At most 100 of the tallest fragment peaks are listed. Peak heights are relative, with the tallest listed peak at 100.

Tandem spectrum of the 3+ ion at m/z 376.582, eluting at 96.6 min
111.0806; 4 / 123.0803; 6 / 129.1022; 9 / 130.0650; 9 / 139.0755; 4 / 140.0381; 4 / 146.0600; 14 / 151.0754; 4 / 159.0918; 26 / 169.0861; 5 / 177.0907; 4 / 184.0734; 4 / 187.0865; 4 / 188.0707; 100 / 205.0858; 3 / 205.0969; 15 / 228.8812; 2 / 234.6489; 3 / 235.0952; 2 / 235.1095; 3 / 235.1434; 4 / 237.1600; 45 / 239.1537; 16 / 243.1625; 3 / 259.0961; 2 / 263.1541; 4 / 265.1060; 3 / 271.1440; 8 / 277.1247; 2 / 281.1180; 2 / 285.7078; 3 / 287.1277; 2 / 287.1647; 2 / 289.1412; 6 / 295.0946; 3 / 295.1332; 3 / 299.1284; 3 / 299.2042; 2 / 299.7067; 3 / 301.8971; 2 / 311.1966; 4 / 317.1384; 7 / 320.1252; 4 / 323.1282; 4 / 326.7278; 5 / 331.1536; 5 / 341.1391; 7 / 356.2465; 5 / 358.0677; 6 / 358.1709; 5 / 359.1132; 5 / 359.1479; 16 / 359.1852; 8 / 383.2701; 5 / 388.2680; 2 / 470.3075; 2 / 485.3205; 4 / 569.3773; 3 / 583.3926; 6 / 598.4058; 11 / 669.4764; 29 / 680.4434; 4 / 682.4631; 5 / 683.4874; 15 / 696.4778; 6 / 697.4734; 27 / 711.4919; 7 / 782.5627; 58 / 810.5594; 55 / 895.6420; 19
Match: KVTRIVLLW
Match confidence: almost certain
Could also be: none found
Chemical formula: C55H94N14O11
Calculated monoisotopic mass: 1126.7226 Da
Explained intensity: 36%
Backbone bonds with an ion: 5 of 8
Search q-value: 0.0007
From protein: Rap guanine nucleotide exchange factor 6 (RAPGEF6, Q8TEU7)
Position in protein: 473-481
Taxon: Homo sapiens
Stretches of unproven order: K1-R4
Ion assignments:
| m/z | ion |
|---|---|
| 782.56 | a7 |
| 810.56 | b7 |
| 669.48 | a6 |
| 697.47 | b6 |
| 159.09 | imm. W |
| 205.10 | y1 |
| 598.41 | b5 |
| 485.32 | b4 |
| 680.44 | b6-NH3 |
| 187.09 | y1-H2O |
| 234.65 | b4-NH3^2 |
| 299.71 | b5^2 |
| 243.16 | b4^2 |
| 470.31 | internal VTRI |

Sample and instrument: Taxon: Homo sapiens. Conditions of this sample: material: primary tumor tissue (colon); clinical group: colorectal adenocarcinoma; extract: HLA class I peptides (W6/32 immunoprecipitation). No protease step here; the peptides were measured undigested. Instrument used: Orbitrap Ascend.